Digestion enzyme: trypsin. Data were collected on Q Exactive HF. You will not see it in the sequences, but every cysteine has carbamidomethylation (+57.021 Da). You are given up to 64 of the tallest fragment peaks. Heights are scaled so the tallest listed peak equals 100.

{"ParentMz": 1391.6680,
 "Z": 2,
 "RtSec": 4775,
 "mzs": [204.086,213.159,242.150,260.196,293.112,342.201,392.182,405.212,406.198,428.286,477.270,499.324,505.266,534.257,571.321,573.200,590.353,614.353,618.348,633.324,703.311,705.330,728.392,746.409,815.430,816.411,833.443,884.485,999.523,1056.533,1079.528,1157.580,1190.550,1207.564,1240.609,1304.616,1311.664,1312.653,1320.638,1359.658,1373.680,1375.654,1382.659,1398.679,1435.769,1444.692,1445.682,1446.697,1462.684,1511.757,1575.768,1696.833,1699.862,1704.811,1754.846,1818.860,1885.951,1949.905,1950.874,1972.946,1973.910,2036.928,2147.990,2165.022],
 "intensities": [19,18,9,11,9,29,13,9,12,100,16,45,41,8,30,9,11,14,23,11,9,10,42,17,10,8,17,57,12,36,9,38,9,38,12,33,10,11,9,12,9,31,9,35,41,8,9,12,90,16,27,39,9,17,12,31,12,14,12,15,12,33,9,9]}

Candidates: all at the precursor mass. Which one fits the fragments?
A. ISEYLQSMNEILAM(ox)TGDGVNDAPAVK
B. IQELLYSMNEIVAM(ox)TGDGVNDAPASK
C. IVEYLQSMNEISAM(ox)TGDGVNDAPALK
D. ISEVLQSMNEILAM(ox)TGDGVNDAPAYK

Candidate C, IVEYLQSMNEISAM(ox)TGDGVNDAPALK. b and y ions matched: 0 for A, 1 for B, 25 for C and 2 for D.

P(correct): 0.99
Peak labels: 260.196 y2 | 428.286 y4 | 499.324 y5 | 614.353 y6 | 728.392 y7 | 884.485 y9 | 999.523 y10 | 1056.533 y11 | 1157.580 y12 | 1304.616 y13 | 1375.654 y14 | 1462.684 y15 | 1575.768 y16 | 1704.811 y17 | 1818.860 y18 | 1949.905 y19 | 2036.928 y20 | 213.159 b2 | 342.201 b3 | 505.266 b4 | 618.348 b5 | 746.409 b6 | 833.443 b7 | 1207.564 b10 | 1320.638 b11 | 1240.609 y13-CH4SO | 1398.679 y15-CH4SO | 1444.692 y15-H2O | 1754.846 y18-CH4SO | 815.430 b7-H2O | 816.411 b7-NH3 | 1190.550 b10-NH3 | 477.270 a4 | 590.353 a5 | 1382.659 precursor-H2O(2+) | 242.150 internal-LQ | 293.112 internal-EY | 392.182 internal-VEY | 405.212 internal-YLQ | 406.198 internal-EYL | 534.257 internal-EYLQ